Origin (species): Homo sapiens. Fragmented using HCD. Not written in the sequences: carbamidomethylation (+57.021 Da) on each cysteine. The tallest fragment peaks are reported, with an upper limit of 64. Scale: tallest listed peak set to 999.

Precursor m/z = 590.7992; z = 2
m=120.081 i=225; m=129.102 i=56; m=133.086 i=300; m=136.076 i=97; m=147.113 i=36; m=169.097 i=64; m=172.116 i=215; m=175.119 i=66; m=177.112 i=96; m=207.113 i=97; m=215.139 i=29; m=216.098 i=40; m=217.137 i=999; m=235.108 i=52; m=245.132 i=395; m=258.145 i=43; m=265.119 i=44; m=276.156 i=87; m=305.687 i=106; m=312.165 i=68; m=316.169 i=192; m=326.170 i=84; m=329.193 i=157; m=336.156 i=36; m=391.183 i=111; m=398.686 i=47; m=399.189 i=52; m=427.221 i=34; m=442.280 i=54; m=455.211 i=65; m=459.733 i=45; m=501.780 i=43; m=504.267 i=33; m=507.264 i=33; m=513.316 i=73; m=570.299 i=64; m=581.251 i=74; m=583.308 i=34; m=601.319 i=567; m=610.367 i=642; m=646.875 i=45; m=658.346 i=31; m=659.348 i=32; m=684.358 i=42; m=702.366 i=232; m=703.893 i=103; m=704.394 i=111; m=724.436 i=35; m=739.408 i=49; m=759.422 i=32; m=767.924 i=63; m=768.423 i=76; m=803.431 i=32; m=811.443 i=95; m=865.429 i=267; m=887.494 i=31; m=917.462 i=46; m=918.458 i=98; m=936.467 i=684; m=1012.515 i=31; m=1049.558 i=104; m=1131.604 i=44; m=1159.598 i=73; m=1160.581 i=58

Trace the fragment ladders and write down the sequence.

The precursor has m/z 590.7992 and charge 2+, which gives a neutral mass of 1179.584 Da.

y series read C-terminus first; origin at water plus a proton (19.018):
y1 147.113: +128.095 = K
y2 276.156: +129.043 = E
y3 391.183: +115.027 = D
y4 504.267: +113.084 = L/I
y5 601.319: +97.052 = P
y6 702.366: +101.047 = T
y7 865.429: +163.063 = Y
y8 936.467: +71.038 = A
y9 1049.558: +113.091 = L/I
Interval from the last y ion to the full peptide (MH+): 131.03 = M

b series, read from the N-terminus, starting from a proton (1.007):
b2 245.132: +244.125 = a gap consistent with F + P, or L/I + M
b3 316.169: +71.037 = A

The spectrum is assigned to MLAYTPLDEK, calculated mass 1179.585 Da. Note that the steps do not separate L from I.

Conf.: high
Fragment ions: 129.102 y1-H2O; 136.076 immonium Y; 147.113 y1; 207.113 int AY-CO; 217.137 a2; 235.108 int AY; 245.132 b2; 258.145 y2-H2O; 265.119 int YT; 276.156 y2; 316.169 b3; 326.170 int PLD; 336.156 int AYT; 391.183 y3; 427.221 int TPLD; 455.211 int PLDE; 459.733 y8-H2O++; 504.267 y4; 583.308 y5-H2O; 601.319 y5; 684.358 y6-H2O; 702.366 y6; 865.429 y7; 918.458 y8-H2O; 936.467 y8; 1049.558 y9